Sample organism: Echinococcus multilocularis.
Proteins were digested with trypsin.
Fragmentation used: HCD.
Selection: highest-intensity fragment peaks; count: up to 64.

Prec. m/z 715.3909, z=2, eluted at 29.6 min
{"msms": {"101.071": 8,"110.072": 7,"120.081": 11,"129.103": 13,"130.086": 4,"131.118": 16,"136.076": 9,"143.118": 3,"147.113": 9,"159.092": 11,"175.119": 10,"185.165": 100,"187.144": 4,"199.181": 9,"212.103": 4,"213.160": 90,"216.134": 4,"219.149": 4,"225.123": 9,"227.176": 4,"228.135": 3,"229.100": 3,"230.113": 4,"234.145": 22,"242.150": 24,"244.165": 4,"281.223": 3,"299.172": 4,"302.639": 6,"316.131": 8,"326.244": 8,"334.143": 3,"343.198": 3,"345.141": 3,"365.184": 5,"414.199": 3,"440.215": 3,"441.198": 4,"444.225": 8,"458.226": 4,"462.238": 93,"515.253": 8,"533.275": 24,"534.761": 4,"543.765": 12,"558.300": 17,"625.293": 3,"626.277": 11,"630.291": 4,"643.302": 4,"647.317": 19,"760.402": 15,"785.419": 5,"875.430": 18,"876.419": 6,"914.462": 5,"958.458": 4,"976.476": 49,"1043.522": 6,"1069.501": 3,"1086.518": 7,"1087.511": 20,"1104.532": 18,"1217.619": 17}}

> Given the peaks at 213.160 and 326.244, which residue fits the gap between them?
Here the gap is 113.084, a match for leucine or isoleucine (L/I) with its residue mass of 113.084.

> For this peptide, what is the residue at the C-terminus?
Lysine, written K.

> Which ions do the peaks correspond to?
147.113 = y1; 234.145 = y2; 365.184 = y3; 462.238 = y4; 533.275 = y5; 647.317 = y6; 760.402 = y7; 875.430 = y8; 976.476 = y9; 1104.532 = y10; 1217.619 = y11; 213.160 = b2; 326.244 = b3; 129.103 = y1-H2O; 130.086 = y1-NH3; 216.134 = y2-H2O; 444.225 = y4-H2O; 630.291 = y6-NH3; 958.458 = y9-H2O; 1086.518 = y10-H2O; 1087.511 = y10-NH3; 543.765 = y10-H2O 2+; 185.165 = a2; 199.181 = II-CO internal; 212.103 = QT-H2O internal; 227.176 = II internal; 228.135 = LN internal; 229.100 = PM internal; 230.113 = QT internal; 242.150 = IQ internal; 299.172 = LNA internal; 316.131 = PMS internal; 343.198 = IQT internal; 345.141 = QTD internal; 414.199 = DLNA internal; 458.226 = IQTD internal; 101.071 = immonium Q

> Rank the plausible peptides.
VIIQTDLNAPMSK
Reliability: high, 99%

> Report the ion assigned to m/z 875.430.
Ion y8 is the peak at m/z 875.430: the last 8 residues (DLNAPMSK), charge 1+.